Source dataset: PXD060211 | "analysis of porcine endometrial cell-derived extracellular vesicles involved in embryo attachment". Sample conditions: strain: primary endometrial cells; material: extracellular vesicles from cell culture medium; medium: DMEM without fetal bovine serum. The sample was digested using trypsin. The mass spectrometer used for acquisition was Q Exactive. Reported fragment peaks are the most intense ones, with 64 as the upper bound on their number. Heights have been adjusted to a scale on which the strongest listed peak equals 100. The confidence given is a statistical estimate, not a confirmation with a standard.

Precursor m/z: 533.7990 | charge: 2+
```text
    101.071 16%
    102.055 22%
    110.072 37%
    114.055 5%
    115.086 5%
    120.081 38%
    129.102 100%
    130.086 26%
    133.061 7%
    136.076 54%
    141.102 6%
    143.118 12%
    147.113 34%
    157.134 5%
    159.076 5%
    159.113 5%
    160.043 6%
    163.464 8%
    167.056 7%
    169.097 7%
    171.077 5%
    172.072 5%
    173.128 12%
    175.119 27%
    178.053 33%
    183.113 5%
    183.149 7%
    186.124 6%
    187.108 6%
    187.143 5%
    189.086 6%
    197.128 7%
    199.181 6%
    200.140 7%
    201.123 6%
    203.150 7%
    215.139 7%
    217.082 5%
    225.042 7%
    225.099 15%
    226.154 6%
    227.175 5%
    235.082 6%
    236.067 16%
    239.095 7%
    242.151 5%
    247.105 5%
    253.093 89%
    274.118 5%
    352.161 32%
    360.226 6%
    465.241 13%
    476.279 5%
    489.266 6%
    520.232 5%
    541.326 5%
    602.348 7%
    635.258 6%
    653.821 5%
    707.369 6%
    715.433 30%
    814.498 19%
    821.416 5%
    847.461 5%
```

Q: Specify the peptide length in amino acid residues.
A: A total of 9 residues.

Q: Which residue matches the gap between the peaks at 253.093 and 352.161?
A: Difference 99.068, in line with valine (V) (residue mass 99.068).

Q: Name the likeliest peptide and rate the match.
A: DHVLLENVK
Match probability: 0.99

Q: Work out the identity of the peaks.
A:
- 147.113: y1
- 360.226: y3
- 489.266: y4
- 602.348: y5
- 715.433: y6
- 814.498: y7
- 476.279: y8^2+
- 253.093: b2
- 352.161: b3
- 465.241: b4
- 707.369: b6
- 821.416: b7
- 129.102: y1-H2O
- 130.086: y1-NH3
- 235.082: b2-H2O
- 225.099: a2
- 102.055: imm E
- 110.072: imm H

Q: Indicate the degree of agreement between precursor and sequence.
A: From the calculated m/z, 533.7982, an error of +1.5 ppm follows.

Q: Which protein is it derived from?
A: ATP-dependent (S)-NAD(P)H-hydrate dehydratase (NAXD, A0A5G2QRH4), residues 139 to 147 (shared; other genes: 1).